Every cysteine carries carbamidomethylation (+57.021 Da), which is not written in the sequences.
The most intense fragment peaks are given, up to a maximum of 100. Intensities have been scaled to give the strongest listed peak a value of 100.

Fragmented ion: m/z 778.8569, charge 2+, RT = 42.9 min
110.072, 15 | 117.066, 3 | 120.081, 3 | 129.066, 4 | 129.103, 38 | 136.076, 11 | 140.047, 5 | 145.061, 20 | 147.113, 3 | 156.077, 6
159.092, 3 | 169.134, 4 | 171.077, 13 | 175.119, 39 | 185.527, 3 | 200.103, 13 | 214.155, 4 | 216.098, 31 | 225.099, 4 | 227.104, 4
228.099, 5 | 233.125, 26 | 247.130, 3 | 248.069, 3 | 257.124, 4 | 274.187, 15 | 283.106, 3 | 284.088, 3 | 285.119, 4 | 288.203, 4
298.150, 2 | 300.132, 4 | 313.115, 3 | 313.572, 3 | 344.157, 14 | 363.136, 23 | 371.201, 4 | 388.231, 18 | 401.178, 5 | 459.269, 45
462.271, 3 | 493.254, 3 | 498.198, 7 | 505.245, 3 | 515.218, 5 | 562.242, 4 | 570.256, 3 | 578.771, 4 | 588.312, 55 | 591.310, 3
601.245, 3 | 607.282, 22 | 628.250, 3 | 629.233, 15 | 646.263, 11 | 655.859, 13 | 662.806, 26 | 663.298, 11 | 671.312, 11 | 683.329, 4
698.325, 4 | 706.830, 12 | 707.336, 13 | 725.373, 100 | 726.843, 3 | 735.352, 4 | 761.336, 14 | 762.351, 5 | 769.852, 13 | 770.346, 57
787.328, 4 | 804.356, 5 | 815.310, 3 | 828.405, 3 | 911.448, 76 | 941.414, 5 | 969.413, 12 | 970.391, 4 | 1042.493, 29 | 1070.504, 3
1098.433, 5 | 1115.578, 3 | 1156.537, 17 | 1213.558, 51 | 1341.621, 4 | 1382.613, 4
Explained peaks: y1 +R 175.119, y2 +V 274.187, y3 +N 388.231, y4 +A 459.269, y5 +E 588.312, y6 +H 725.373, y7 +W 911.448, y8 +M 1042.493, y9 +N 1156.537, y9^2+ 578.771, y10 +G 1213.558, y10^2+ 607.282, y11 +Q 1341.621, y11^2+ 671.312, y12^2+ +A 706.830, b2 +SG 145.061, b3 +A 216.098, b4 +Q 344.157, b5 +G 401.178, b6 +N 515.218, b7 +M 646.263, b10 +WHE 1098.433, y3-NH3 371.201, y9-NH3^2+ 570.256, y11-NH3^2+ 662.806, y12-NH3^2+ 698.325, b6-NH3 498.198, b7-H2O 628.250, b7-NH3 629.233, b8-NH3 815.310, a2 117.066, p-H2O^2+ 769.852, p-NH3^2+ 770.346, int GA 129.066, int AQ 200.103, int GAQ 257.124, int QGN 300.132, imm H 110.072, imm W 159.092, y12^2+ 13C 707.336
Ranking:
- SGAQGNMWHEANVR [99%]
Mods: none
Formula: C64H97N23O21S
Monoisotopic mass: 1555.6950 Da
Error: +2.7 ppm
Intensity explained: 73%
Bond coverage: 12 of 13
From protein: Trypsin-containing gene product A (trypsin A, A0A1T4JH19)
Location: 267-280
Taxon: Nematostella vectensis
Order not fixed by the main ion series: S1-G2

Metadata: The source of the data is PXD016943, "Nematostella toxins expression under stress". The sample was obtained from Nematostella vectensis. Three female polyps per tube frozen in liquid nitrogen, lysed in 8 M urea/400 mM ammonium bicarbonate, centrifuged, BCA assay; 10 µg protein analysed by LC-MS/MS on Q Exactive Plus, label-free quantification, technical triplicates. Recorded for this sample: material: whole polyps (3 females pooled); strain: North Carolina population; treatment: control (20 °C, normal conditions). The enzyme used for digestion was trypsin. Fragmentation mode: HCD.